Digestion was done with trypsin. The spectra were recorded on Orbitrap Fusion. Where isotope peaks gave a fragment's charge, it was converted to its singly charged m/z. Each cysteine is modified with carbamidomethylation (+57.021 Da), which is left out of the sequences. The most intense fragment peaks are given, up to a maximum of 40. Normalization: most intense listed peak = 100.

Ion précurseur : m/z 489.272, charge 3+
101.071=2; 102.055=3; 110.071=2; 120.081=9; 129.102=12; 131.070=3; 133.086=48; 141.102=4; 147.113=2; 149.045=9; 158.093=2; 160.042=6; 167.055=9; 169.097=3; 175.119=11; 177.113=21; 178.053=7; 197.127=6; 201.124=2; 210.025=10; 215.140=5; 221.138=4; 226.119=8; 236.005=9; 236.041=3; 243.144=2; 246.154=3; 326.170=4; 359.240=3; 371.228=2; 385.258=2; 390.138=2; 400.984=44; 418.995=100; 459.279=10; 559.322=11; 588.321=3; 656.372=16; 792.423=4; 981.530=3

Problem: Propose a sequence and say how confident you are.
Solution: ELNKPLDPAEIAR
Confidence: almost certain

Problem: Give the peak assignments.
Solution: 656.372 = y6 | 175.119 = y1 | 559.322 = y5 | 215.140 = a2 | 792.423 = b7-H2O | 102.055 = a1 | 246.154 = y2 | 981.530 = y9 | 359.240 = y3 | 243.144 = b4++ | 158.093 = y1-NH3

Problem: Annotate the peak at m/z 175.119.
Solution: The signal at m/z 175.119 corresponds to y1, namely the last residue (R), charge 1+.

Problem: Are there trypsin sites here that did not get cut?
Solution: Zero missed sites.

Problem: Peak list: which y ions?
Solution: y1, y2, y3, y5, y6 and y9.